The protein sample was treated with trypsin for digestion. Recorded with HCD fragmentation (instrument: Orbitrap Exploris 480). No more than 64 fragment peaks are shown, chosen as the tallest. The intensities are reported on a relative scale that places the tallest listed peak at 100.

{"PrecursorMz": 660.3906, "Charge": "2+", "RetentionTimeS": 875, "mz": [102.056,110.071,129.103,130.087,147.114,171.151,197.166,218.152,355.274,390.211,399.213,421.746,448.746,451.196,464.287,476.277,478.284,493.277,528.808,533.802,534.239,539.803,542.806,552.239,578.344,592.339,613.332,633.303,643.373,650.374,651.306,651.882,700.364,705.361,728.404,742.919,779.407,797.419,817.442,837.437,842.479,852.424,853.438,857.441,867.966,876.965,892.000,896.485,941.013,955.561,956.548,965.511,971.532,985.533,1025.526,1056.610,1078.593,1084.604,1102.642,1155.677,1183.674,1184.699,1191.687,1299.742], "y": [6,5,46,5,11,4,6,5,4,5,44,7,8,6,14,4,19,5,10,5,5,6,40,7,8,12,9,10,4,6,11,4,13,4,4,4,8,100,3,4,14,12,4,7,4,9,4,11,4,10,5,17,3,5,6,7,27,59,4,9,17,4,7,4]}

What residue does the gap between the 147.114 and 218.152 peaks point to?
Delta = 71.038; match: alanine (A) (residue mass 71.037).

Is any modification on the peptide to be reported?
No modification to report.

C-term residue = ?
K (lysine).

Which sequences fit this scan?
1) KIIIFSRDEAK (prob. 99%)

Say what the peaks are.
102.06 imm(E)
129.10 y1-H2O
130.09 y1-NH3
147.11 y1
218.15 y2
355.27 b3
539.80 y9^2
542.81 b9-H2O^2
578.34 b10-H2O^2
651.88 prec-NH3^2
705.36 y6
852.42 y7
956.55 b8-NH3
965.51 y8
1078.59 y9
1102.64 b9
1155.68 b10-H2O
1191.69 y10

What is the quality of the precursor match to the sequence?
The deviation from the calculated m/z of 660.3877 is +4.4 ppm.

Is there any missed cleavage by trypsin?
2: after K1 and R7.